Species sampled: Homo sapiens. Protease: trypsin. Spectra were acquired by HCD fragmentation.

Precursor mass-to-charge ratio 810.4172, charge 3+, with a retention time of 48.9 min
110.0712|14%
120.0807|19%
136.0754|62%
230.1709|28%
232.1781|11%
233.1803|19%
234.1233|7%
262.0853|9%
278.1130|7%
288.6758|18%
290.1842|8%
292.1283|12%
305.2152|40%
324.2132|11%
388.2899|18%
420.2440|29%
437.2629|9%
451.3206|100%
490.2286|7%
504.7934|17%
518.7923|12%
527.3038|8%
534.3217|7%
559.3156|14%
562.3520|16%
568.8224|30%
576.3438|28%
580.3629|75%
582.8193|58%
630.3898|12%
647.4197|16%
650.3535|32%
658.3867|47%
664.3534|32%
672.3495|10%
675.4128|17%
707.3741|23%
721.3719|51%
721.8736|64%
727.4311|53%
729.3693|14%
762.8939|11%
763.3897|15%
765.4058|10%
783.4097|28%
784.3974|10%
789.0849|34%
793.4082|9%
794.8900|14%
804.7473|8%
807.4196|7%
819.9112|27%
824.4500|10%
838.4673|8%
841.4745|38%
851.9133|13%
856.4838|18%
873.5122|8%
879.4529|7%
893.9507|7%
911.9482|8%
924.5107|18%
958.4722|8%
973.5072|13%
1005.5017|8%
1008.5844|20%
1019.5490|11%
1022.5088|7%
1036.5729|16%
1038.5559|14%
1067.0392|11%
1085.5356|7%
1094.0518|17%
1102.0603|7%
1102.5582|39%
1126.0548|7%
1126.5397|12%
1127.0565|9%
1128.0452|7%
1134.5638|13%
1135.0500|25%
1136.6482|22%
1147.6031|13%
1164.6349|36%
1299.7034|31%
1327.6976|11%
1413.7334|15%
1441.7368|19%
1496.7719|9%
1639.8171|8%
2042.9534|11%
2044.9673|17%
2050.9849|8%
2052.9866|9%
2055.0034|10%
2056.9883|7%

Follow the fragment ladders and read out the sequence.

The precursor appears at m/z 810.4172 with charge 3+; its neutral mass is 2428.230 Da.

y series from the C-terminal end, starting value H2O + H+ (19.018):
y1 451.3206: +432.3028 = K(+304.21)
y2 580.3629: +129.0423 = E
y3 727.4311: +147.0682 = F
y4 841.4745: +114.0434 = N
y6 1102.5582: +261.0837 = a gap (could be C(+57.02) + T, or M(+15.99) + N, in either order)
Taking the last y ion from MH+ leaves 1326.68 = unidentified residues

b ladder, read from the N-terminal end, beginning with a proton (1.007):
b1 420.2440: +419.2367 = D with the terminal +304.21
b2 576.3438: +156.0998 = R
b3 675.4128: +99.0690 = V
b5 873.5122: +198.0994 = a gap (could be P + T, in either order)
b6 1036.5729: +163.0607 = Y
b7 1164.6349: +128.0620 = Q
b8 1327.6976: +163.0627 = Y
b9 1441.7368: +114.0392 = N

Given the precursor mass, the b ion at 1441.7368 and the y ion at 841.4745 break bonds that are 147.03 apart: M(+15.99)

Reading, N- to C-terminus: [TMTpro]-DRV<gap 198.0994>YQYNM[Oxidation]NFEK[TMTpro] (unresolved stretches are given as masses).

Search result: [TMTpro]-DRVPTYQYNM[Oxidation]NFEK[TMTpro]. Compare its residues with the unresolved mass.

Gap 198.0994 -> PT (198.100)
The peptide's calculated mass is 2428.234 Da.

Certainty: 0.99
Peak assignments:
y1	451.3206
y2	580.3629
b9²⁺ isotope	721.8736
imm(Y)	136.0754
b7²⁺	582.8193
y3	727.4311
b9²⁺	721.3719
b3-NH3	658.3867
tag ion	305.2152
y6	1102.5582
y4	841.4745
b7	1164.6349
p-CH4SO³⁺	789.0849
b8²⁺	664.3534
a8	1299.7034
b1	420.2440
b2	576.3438
a6	1008.5844
imm(F)	120.0807
b9	1441.7368
b2²⁺	288.6758
b5-NH3	856.4838
y5-CH4SO	924.5107
b3	675.4128
y2-H2O	562.3520
a3	647.4197
b6	1036.5729
b2-NH3	559.3156
b10²⁺	794.8900
y6-CH4SO	1038.5559
b7-NH3	1147.6031
b11²⁺	851.9133
y13-CH4SO²⁺	973.5072
b6²⁺	518.7923
int YQ	292.1283
b6-NH3	1019.5490
b8	1327.6976
y4-NH3	824.4500
int NM[Oxidation]	262.0853
b5²⁺	437.2629
p-NH3³⁺	804.7473
b5	873.5122
y13²⁺	1005.5017
int PTYQ	490.2286
y6-NH3	1085.5356
int YN	278.1130